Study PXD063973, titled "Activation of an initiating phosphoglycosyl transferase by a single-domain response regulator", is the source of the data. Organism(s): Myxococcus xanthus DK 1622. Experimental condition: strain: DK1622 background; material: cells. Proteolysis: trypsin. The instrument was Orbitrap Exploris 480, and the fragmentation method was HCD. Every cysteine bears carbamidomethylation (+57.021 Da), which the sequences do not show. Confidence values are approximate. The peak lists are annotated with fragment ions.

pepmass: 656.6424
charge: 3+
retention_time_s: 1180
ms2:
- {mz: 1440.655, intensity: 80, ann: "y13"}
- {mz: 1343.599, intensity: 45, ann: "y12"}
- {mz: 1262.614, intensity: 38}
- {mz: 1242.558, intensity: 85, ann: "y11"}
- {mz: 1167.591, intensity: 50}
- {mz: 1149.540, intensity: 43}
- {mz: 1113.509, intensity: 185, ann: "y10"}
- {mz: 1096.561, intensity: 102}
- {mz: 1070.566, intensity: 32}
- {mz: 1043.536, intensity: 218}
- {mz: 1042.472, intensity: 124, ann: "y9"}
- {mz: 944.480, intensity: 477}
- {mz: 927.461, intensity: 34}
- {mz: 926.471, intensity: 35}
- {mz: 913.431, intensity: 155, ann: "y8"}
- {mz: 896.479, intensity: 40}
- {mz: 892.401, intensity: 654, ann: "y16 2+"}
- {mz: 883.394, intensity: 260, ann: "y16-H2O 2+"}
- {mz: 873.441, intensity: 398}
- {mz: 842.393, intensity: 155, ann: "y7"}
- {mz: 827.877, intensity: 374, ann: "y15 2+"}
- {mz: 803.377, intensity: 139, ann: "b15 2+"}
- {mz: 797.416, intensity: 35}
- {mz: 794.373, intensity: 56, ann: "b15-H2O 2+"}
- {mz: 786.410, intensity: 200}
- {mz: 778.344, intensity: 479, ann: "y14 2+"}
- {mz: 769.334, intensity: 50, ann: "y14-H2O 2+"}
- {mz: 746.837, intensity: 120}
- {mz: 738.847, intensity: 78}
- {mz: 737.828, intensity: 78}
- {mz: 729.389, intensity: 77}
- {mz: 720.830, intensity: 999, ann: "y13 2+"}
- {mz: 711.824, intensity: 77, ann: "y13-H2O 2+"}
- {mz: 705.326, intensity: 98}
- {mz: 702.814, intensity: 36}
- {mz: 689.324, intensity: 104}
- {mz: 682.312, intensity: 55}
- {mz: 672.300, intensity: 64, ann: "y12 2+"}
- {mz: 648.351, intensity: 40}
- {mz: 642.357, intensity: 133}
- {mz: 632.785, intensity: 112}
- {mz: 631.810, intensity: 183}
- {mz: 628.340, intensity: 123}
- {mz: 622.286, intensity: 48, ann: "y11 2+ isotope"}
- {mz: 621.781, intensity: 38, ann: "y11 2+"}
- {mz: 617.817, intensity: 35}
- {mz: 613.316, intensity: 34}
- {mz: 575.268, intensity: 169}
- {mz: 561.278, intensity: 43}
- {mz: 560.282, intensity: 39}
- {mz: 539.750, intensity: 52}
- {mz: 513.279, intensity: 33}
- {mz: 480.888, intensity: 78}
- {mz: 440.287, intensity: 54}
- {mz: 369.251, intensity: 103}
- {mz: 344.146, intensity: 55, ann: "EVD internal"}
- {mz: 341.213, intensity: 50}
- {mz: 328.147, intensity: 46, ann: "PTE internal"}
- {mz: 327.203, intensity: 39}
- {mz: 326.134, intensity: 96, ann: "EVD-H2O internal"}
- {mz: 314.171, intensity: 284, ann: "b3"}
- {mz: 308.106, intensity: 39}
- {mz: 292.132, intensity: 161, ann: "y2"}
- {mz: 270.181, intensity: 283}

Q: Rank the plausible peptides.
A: AIEVDPTEAEAHRDAALC [very strong, 99%]

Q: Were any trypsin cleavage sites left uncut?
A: 1, after R13.

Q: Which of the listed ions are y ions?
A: y2, y7, y8, y9, y10, y11, y12, y13, y14, y15 and y16.

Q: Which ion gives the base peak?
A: m/z 720.830 represents y13 2+, namely the last 13 residues (PTEAEAHRDAALC), charge 2+.